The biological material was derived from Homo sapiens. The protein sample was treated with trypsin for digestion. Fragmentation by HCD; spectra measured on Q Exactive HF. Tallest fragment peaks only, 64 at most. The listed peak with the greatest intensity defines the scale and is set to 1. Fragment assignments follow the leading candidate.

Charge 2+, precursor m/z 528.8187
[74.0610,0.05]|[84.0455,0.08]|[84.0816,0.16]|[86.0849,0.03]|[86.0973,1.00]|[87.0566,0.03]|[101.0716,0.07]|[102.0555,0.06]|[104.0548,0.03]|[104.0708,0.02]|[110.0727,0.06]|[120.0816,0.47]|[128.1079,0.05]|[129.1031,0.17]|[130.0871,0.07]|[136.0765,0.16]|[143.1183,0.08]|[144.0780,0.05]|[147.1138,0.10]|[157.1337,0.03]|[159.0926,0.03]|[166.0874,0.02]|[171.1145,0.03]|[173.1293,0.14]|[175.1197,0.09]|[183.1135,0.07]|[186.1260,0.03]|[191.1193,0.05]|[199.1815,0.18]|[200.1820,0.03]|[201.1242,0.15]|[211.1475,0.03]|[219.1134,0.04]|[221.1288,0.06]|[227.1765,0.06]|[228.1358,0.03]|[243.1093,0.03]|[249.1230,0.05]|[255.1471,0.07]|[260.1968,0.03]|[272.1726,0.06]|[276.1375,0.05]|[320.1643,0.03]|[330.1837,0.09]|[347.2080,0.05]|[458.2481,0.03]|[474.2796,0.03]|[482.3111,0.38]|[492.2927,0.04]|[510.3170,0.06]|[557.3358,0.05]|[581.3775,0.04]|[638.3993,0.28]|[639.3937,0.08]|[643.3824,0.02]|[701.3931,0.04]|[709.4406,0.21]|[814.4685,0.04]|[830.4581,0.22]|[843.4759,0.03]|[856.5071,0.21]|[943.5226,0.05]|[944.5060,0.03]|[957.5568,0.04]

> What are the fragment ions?
y1 +R	175.1197
y2 +P	272.1726
y4 +PI	482.3111
y5 +V	581.3775
y6 +G	638.3993
y7 +A	709.4406
y8 +F	856.5071
y9 +T	957.5568
b2 +VT	201.1242
y2-NH3	255.1471
b2-H2O	183.1135
b3-H2O	330.1837
a2	173.1293
int. FA-CO	191.1193
int. FA	219.1134
int. TF-CO	221.1288
int. AGV	228.1358
int. TF	249.1230
int. FAG	276.1375
int. TFA	320.1643
imm T	74.0610
imm L/I	86.0973
imm F	120.0816

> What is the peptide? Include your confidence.
VTFAGVPIPR - secure, 99%

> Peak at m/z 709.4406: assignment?
That's y7 at m/z 709.4406, in other words the last 7 residues (AGVPIPR), charge 1+.

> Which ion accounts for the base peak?
m/z 86.0973 is labelled imm L/I, which refers to the immonium ion of leucine or isoleucine.

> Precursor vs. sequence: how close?
Calculated m/z 528.8137 implies an error of +9.5 ppm.

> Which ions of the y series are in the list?
y1, y2, y4, y5, y6, y7, y8 and y9.